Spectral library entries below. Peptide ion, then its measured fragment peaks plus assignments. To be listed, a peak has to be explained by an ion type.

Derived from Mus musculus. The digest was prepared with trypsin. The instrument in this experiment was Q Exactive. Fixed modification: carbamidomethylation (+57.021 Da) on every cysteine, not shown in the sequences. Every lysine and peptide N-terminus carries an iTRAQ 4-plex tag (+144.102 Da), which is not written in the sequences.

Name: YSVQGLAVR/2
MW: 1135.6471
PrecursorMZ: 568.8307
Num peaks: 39
112.087 3 R-NH3 immonium
136.076 3 Y immonium
143.118 4 int(GL-CO)
145.109 37 cleaved tag
158.092 9 y1-NH3
171.113 4 int(GL)
175.119 59 y1
242.150 4 int(GLA)
257.161 10 y2-NH3
274.187 4 y2
280.178 10 a1
299.171 3 int(QGL)
308.173 17 b1
328.198 6 y3-NH3
345.224 5 y3
370.209 3 int(QGLA)
372.188 3 int(SVQG)
377.194 4 b2-H2O
395.204 13 b2
441.283 2 y4-NH3
458.310 3 y4
466.279 9 a3
476.263 7 b3-H2O
494.274 13 b3
498.304 3 y5-NH3
515.330 23 y5
559.826 7 prec-H2O++
622.333 11 b4
626.362 9 y6-NH3
643.389 33 y6
679.354 23 b5
742.458 20 y7
764.440 4 a6
792.438 13 b6
811.479 3 y8-H2O
812.467 3 y8-NH3
829.490 100 y8
863.476 10 b7
962.542 3 b8
Match probability: 99%

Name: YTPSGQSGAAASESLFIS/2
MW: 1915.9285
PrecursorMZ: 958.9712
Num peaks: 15
120.081 71 F immonium
136.076 39 Y immonium
145.109 100 cleaved tag
201.123 22 y2-H2O
308.172 21 b1
409.221 54 b2
593.306 32 b4
650.325 16 b5
750.388 15 a6
778.384 59 b6
922.440 51 b8
965.479 16 a9
993.476 73 b9
1064.510 61 b10
1135.559 35 b11
Match probability: 99%

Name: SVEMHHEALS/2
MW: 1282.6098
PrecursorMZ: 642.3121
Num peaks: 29
110.071 100 H immonium
145.108 10 cleaved tag
201.087 3 int(EA)
204.146 5 a1
232.141 14 b1
239.113 8 int(HE-CO)
247.130 3 int(HH-CO)
249.098 11 int(HE-H2O)
267.109 16 int(HE)
275.125 4 int(HH)
303.215 3 a2
320.135 18 int(HEA-H2O)
331.210 9 b2
338.146 8 int(HEA)
364.679 2 b5++
398.148 2 int(EMH)
419.211 16 y4
432.257 6 a3
433.209 17 b6++
451.229 3 int(HEAL)
460.252 62 b3
488.725 2 b7-H2O++
497.730 25 b7++
533.248 8 b8++
563.298 12 a4
573.282 3 b4-H2O
591.293 59 b4
700.357 28 a5
728.352 32 b5
Match probability: 99%